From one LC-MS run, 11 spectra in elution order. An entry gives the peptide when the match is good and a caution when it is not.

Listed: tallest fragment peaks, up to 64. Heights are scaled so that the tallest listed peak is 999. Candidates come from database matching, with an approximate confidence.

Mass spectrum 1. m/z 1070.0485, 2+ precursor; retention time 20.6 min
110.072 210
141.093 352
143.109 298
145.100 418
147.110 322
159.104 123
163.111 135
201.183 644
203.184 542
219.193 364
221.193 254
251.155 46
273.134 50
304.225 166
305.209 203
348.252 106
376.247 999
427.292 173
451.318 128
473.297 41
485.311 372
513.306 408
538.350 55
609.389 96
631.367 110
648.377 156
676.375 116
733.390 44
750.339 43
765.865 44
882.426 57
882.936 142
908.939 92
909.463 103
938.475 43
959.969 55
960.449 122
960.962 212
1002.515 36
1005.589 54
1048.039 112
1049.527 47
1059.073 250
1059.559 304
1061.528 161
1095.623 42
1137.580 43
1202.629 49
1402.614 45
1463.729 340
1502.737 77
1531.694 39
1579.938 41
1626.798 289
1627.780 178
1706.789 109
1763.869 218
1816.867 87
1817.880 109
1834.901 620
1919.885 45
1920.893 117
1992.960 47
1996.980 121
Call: [iTRAQ8plex]-AHYGGFTVQNEASK[iTRAQ8plex] with a sodium ion in place of a proton (+21.982 Da); the site is not settled [90%]
Neutral mass: 2138.082 Da
Ions assigned: [(110.072, "H immonium"), (348.252, "a1+"), (376.247, "b1+"), (451.318, "y1+"), (485.311, "a2+"), (513.306, "b2+"), (538.350, "y2+"), (609.389, "y3+"), (648.377, "a3+"), (676.375, "b3+"), (733.390, "b4+"), (765.865, "b11++"), (882.426, "y13++"), (1002.515, "y6+"), (1061.528, "parent-NH3++"), (1137.580, "b8+"), (1202.629, "y8+"), (1463.729, "y11+"), (1626.798, "y12+"), (1763.869, "y13+")]

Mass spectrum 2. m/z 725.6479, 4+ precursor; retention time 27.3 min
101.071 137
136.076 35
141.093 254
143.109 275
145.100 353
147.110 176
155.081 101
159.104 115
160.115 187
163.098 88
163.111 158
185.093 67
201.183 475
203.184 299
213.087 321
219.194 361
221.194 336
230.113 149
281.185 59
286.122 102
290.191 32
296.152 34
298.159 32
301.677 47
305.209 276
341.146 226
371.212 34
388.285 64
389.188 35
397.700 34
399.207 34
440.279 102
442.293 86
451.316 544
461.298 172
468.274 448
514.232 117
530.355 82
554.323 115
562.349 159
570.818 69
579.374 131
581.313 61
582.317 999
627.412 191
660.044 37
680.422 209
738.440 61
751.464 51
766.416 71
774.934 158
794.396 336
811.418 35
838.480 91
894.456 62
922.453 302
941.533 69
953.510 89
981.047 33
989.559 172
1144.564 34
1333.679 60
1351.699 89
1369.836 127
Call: [iTRAQ8plex]-YNPDQPPK[iTRAQ8plex]PGMIDSATQK[iTRAQ8plex] [99%]
Calculated mass: 2898.5678 Da
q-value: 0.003
Neutral mass: 2898.562 Da
Peptide ends: one end was not made by the enzyme
Ions assigned: [(101.071, "Q immonium"), (136.076, "Y immonium"), (155.081, "internal-PG"), (185.093, "internal-PD-CO"), (213.087, "internal-PD"), (230.113, "internal-TQ"), (286.122, "internal-PGM"), (290.191, "y2++"), (305.209, "cleaved tag"), (341.146, "internal-PDQ"), (399.207, "internal-PGMI"), (440.279, "a1+"), (451.316, "y1+"), (468.274, "b1+"), (514.232, "internal-PGMID"), (530.355, "internal-PK[iTRAQ8plex]"), (554.323, "a2+"), (562.349, "y2-NH3+"), (579.374, "y2+"), (582.317, "b2+"), (627.412, "internal-PPK[iTRAQ8plex]"), (660.044, "y13+++"), (680.422, "y3+"), (751.464, "y4+"), (766.416, "b8-NH3++"), (774.934, "b8++"), (794.396, "b4+"), (894.456, "a5+"), (922.453, "b5+"), (953.510, "y6+"), (981.047, "y13-NH3++"), (989.559, "y13++")]

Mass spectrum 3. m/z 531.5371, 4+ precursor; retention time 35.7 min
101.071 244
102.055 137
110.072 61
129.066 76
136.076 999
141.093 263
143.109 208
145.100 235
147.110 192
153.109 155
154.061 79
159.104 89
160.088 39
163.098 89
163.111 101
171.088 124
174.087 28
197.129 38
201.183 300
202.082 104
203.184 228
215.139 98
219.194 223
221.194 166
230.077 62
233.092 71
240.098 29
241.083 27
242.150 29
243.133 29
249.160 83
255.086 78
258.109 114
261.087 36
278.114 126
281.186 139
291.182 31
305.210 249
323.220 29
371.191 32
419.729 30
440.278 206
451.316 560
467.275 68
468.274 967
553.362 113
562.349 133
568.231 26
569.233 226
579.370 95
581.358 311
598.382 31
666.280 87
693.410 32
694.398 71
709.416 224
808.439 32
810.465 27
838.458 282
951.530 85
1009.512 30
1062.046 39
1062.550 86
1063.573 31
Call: [iTRAQ8plex]-YLQEIYNSNN[Deamidated]QK[iTRAQ8plex] [80%] or [iTRAQ8plex]-YLQEIYNSN[Deamidated]NQK[iTRAQ8plex] [15%]
Neutral mass: 2122.119 Da
Ions assigned (top candidate): [(101.071, "Q immonium"), (102.055, "E immonium"), (136.076, "Y immonium"), (174.087, "internal-NS-CO"), (202.082, "internal-NS"), (215.139, "internal-EI-CO"), (230.077, "internal-NN[Deamidated]"), (240.098, "internal-QE-H2O"), (242.150, "internal-LQ"), (243.133, "internal-EI"), (258.109, "internal-QE"), (278.114, "internal-YN"), (305.210, "cleaved tag"), (371.191, "internal-LQE"), (440.278, "a1+"), (451.316, "y1+"), (468.274, "b1+"), (553.362, "a2+"), (562.349, "y2-NH3+"), (579.370, "y2+"), (581.358, "b2+"), (694.398, "y3+"), (709.416, "b3+"), (808.439, "y4+"), (810.465, "a4+"), (838.458, "b4+"), (951.530, "b5+"), (1009.512, "y6+")]

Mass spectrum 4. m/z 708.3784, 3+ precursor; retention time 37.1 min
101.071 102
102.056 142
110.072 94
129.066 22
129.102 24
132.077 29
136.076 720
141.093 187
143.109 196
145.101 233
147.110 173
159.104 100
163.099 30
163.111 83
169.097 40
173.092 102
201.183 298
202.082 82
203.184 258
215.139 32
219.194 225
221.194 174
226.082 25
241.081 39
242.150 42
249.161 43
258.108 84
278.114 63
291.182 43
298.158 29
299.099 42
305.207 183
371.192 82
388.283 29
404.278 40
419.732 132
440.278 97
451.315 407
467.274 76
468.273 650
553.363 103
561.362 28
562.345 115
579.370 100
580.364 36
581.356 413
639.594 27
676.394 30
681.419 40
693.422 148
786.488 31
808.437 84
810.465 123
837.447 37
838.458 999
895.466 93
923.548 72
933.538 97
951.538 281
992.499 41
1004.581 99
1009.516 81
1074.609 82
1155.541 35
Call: [iTRAQ8plex]-YLQEIYNSN[Deamidated]NQK[iTRAQ8plex] [98%]
Calculated mass: 2122.1156 Da
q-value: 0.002
Neutral mass: 2122.113 Da
Ions assigned: [(101.071, "Q immonium"), (102.056, "E immonium"), (136.076, "Y immonium"), (202.082, "internal-NS"), (242.150, "internal-LQ"), (258.108, "internal-QE"), (278.114, "internal-YN"), (371.192, "internal-LQE"), (440.278, "a1+"), (451.315, "y1+"), (468.273, "b1+"), (553.363, "a2+"), (561.362, "y2-H2O+"), (562.345, "y2-NH3+"), (579.370, "y2+"), (581.356, "b2+"), (676.394, "y3-NH3+"), (681.419, "a3+"), (693.422, "y3+"), (808.437, "y4+"), (810.465, "a4+"), (838.458, "b4+"), (895.466, "y5+"), (923.548, "a5+"), (933.538, "b5-H2O+"), (951.538, "b5+"), (992.499, "y6-NH3+"), (1009.516, "y6+"), (1155.541, "y7-NH3+")]

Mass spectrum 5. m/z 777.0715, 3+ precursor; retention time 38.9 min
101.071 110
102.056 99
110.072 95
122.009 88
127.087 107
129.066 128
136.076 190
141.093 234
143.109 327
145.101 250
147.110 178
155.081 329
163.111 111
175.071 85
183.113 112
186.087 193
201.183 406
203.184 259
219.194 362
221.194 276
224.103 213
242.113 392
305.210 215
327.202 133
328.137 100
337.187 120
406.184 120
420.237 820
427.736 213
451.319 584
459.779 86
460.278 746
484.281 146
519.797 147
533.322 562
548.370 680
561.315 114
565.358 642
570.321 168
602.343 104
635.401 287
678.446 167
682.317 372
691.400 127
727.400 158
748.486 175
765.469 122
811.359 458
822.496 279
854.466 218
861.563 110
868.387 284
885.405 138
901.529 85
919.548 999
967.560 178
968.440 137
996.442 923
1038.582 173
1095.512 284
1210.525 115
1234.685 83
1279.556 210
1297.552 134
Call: [+304.2054]-DIC[+45.9877]EGQVN[+0.9840]SLPGSINK[+304.2054] [90%]
Neutral mass: 2328.193 Da
Ions assigned: [(101.071, "Q immonium"), (102.056, "E immonium"), (127.087, "internal-PG-CO"), (155.081, "internal-PG"), (186.087, "internal-GQ"), (224.103, "internal-PGS-H2O"), (242.113, "internal-PGS"), (305.210, "cleaved tag"), (420.237, "b1+"), (451.319, "y1+"), (460.278, "y6++"), (533.322, "b2+"), (565.358, "y2+"), (678.446, "y3+"), (682.317, "b3+"), (765.469, "y4+"), (811.359, "b4+"), (822.496, "y5+"), (868.387, "b5+"), (901.529, "y6-H2O+"), (919.548, "y6+"), (968.440, "a6+"), (996.442, "b6+"), (1095.512, "b7+"), (1210.525, "b8+"), (1234.685, "y9+"), (1279.556, "b9-H2O+"), (1297.552, "b9+")]

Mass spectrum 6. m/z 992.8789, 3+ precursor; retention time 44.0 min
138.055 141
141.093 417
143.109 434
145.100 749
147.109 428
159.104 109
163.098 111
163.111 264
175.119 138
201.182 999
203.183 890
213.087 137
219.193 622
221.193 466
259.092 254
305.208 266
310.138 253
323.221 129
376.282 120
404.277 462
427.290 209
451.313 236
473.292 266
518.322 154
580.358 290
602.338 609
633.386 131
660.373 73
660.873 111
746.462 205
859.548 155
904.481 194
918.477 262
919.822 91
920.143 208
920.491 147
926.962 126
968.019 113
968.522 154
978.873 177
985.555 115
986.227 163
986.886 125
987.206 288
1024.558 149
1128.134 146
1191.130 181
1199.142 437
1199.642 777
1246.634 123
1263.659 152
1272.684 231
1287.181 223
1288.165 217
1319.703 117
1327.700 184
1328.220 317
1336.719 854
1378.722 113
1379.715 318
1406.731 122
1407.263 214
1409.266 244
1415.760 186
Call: none found
Neutral mass: 2975.615 Da

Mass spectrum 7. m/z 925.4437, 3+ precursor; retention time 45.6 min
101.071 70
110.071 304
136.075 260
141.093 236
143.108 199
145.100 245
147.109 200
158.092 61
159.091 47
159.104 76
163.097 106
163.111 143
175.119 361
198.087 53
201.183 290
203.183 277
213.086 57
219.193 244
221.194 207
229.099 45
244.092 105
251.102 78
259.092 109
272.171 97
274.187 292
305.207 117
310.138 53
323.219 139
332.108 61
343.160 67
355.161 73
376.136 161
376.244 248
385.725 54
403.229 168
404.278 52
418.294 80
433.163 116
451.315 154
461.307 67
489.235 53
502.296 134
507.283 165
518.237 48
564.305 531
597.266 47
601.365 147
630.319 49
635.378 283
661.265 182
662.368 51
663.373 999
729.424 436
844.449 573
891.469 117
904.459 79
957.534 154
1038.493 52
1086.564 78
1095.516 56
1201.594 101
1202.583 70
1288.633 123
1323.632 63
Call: [iTRAQ8plex]-AMGVPMM[Oxidation]GLDYSDEIN[Deamidated]QVVEVR [90%] or [iTRAQ8plex]-AMGVPM[Oxidation]MGLDYSDEIN[Deamidated]QVVEVR [5%]
Calculated mass: 2773.3279 Da
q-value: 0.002
Neutral mass: 2773.309 Da
Ions assigned (top candidate): [(101.071, "Q immonium"), (136.075, "Y immonium"), (158.092, "y1-NH3+"), (175.119, "y1+"), (229.099, "internal-PM"), (244.092, "internal-N[Deamidated]Q"), (251.102, "internal-YS"), (274.187, "y2+"), (332.108, "internal-SDE"), (343.160, "internal-N[Deamidated]QV"), (376.136, "internal-PMM[Oxidation]"), (376.244, "b1+"), (403.229, "y3+"), (502.296, "y4+"), (507.283, "b2+"), (564.305, "b3+"), (601.365, "y5+"), (635.378, "a4+"), (661.265, "internal-PMM[Oxidation]GLD"), (663.373, "b4+"), (729.424, "y6+"), (844.449, "y7+"), (891.469, "b6+"), (957.534, "y8+"), (1038.493, "b7+"), (1086.564, "y9+"), (1095.516, "b8+"), (1201.594, "y10+"), (1288.633, "y11+"), (1323.632, "b10+")]

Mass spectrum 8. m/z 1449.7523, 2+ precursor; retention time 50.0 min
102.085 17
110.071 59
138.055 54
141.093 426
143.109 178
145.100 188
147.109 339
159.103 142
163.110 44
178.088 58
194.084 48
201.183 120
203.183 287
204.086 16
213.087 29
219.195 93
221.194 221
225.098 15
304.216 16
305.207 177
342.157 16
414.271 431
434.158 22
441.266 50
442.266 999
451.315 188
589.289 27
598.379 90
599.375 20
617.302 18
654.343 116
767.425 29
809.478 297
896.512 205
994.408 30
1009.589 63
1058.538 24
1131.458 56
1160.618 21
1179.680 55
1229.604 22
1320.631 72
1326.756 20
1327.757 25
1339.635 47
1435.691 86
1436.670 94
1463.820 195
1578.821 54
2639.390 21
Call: [iTRAQ8plex]-HPDLSGFFDN[Deamidated]HFGLISPNFK[iTRAQ8plex] [90%]
Calculated mass: 2897.4962 Da
Neutral mass: 2897.490 Da
Ions assigned: [(110.071, "H immonium"), (213.087, "internal-PD"), (305.207, "cleaved tag"), (414.271, "a1+"), (442.266, "b1+"), (451.315, "y1+"), (598.379, "y2+"), (654.343, "b3+"), (767.425, "b4+"), (809.478, "y4+"), (896.512, "y5+"), (1009.589, "y6+"), (1058.538, "b7+"), (1179.680, "y8+"), (1320.631, "b9+"), (1326.756, "y9+"), (1327.757, "y9+ isotope"), (1435.691, "b10+"), (1463.820, "y10+"), (1578.821, "y11+")]

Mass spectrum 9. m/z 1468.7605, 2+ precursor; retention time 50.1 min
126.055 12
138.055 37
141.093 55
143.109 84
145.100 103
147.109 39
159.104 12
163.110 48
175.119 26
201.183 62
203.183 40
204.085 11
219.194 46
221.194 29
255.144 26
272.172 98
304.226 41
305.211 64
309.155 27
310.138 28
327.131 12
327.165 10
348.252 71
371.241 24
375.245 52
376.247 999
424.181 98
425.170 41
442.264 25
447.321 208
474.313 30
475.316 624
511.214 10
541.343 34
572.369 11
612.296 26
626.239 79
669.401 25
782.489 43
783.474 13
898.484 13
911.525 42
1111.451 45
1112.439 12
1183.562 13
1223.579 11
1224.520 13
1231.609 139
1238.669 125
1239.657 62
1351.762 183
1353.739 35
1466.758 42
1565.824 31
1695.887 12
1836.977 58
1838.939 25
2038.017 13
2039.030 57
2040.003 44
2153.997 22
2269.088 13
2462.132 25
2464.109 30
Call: [iTRAQ8plex]-AVPPNN[Deamidated]SN[Deamidated]AAEVDLPTEELQGLVPR [90%]
Calculated mass: 2935.5082 Da
Neutral mass: 2935.506 Da
Ions assigned: [(175.119, "y1+"), (255.144, "y2-NH3+"), (272.172, "y2+"), (305.211, "cleaved tag"), (309.155, "internal-PPN"), (327.131, "internal-PNN[Deamidated]"), (348.252, "a1+"), (371.241, "y3+"), (376.247, "b1+"), (424.181, "internal-PPNN[Deamidated]"), (447.321, "a2+"), (475.316, "b2+"), (511.214, "internal-PPNN[Deamidated]S"), (541.343, "y5+"), (572.369, "b3+"), (626.239, "internal-PPNN[Deamidated]SN[Deamidated]"), (669.401, "y6+"), (782.489, "y7+"), (783.474, "b5+"), (898.484, "b6+"), (911.525, "y8+"), (1231.609, "y23++"), (1238.669, "y11+"), (1351.762, "y12+"), (1466.758, "y13+"), (1565.824, "y14+"), (1836.977, "y17+"), (2039.030, "y19+")]

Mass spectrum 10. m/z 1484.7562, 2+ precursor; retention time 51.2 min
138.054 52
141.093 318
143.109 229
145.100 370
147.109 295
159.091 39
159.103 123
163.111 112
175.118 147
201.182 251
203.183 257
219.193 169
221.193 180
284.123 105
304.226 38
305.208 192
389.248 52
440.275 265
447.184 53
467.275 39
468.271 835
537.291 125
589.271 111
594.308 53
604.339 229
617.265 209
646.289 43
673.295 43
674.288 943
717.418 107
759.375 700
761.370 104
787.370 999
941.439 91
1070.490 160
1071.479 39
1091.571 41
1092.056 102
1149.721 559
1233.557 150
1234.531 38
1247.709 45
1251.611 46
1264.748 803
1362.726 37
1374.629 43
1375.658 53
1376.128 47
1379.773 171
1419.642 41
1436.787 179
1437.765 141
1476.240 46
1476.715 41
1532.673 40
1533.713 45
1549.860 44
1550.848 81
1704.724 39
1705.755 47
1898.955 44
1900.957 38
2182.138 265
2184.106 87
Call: [+304.2054]-YC[+45.9877]GLPGEYWLGN[+0.9840]DK[+304.2054]ISQLTR [90%]
Neutral mass: 2967.498 Da
Ions assigned: [(159.091, "W immonium"), (175.118, "y1+"), (284.123, "internal-PGE"), (389.248, "y3+"), (440.275, "a1+"), (447.184, "internal-PGEY"), (468.271, "b1+"), (589.271, "a2+"), (604.339, "y5+"), (617.265, "b2+"), (646.289, "a3+"), (674.288, "b3+"), (717.418, "y6+"), (759.375, "a4+"), (787.370, "b4+"), (941.439, "b6+"), (1070.490, "b7+"), (1091.571, "y16++"), (1149.721, "y7+"), (1233.557, "b8+"), (1247.709, "y8-NH3+"), (1264.748, "y8+"), (1362.726, "y9-NH3+"), (1379.773, "y9+"), (1419.642, "b9+"), (1436.787, "y10+"), (1476.240, "parent-NH3++"), (1549.860, "y11+"), (2182.138, "y16+")]

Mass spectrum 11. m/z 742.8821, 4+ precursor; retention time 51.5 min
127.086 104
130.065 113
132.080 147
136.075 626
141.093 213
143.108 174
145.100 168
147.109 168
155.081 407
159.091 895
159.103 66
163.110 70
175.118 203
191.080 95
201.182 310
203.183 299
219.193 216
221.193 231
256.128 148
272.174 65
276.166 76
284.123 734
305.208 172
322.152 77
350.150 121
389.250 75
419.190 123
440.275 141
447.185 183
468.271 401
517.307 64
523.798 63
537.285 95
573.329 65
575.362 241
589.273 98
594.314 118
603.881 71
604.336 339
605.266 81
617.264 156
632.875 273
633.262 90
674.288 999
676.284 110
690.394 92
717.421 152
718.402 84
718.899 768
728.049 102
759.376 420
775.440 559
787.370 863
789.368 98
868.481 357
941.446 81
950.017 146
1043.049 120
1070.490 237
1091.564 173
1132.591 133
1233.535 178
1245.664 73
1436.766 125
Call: [+304.2054]-YC[+45.9877]GLPGEYWLGN[+0.9840]DK[+304.2054]ISQLTR [90%]
Neutral mass: 2967.499 Da
Ions assigned: [(127.086, "internal-PG-CO"), (136.075, "Y immonium"), (155.081, "internal-PG"), (159.091, "W immonium"), (175.118, "y1+"), (276.166, "y2+"), (284.123, "internal-PGE"), (305.208, "cleaved tag"), (322.152, "internal-YW-CO"), (350.150, "internal-YW"), (389.250, "y3+"), (440.275, "a1+"), (447.185, "internal-PGEY"), (468.271, "b1+"), (517.307, "y4+"), (575.362, "y7++"), (589.273, "a2+"), (604.336, "y5+"), (617.264, "b2+"), (632.875, "y8++"), (633.262, "internal-PGEYW"), (674.288, "b3+"), (690.394, "y9++"), (717.421, "y6+"), (718.899, "y10++"), (728.049, "y16+++"), (759.376, "a4+"), (775.440, "y11++"), (787.370, "b4+"), (868.481, "y12++"), (941.446, "b6+"), (950.017, "y13++"), (1043.049, "y15++"), (1070.490, "b7+"), (1091.564, "y16++"), (1233.535, "b8+"), (1436.766, "y10+")]

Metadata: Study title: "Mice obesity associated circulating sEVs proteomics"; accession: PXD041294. The study asks how obesity changes the protein cargo of circulating small extracellular vesicles (sEVs) and how this affects breast cancer. Plasma sEVs from C57BL/6 mice fed a high fat diet or a matched control diet (4 female and 4 male each) were profiled by iTRAQ 8-plex quantitative proteomics, with all groups pooled into one labelled mixture. Recorded for this sample: organism: Mus musculus; strain: C57BL/6; material: circulating small extracellular vesicles from blood; extract: ultracentrifugation-purified small extracellular vesicles, tryptic peptides; diet: control diet and high fat diet samples mixed (iTRAQ). Peptides were produced with trypsin as the protease. MS instrument: Q Exactive.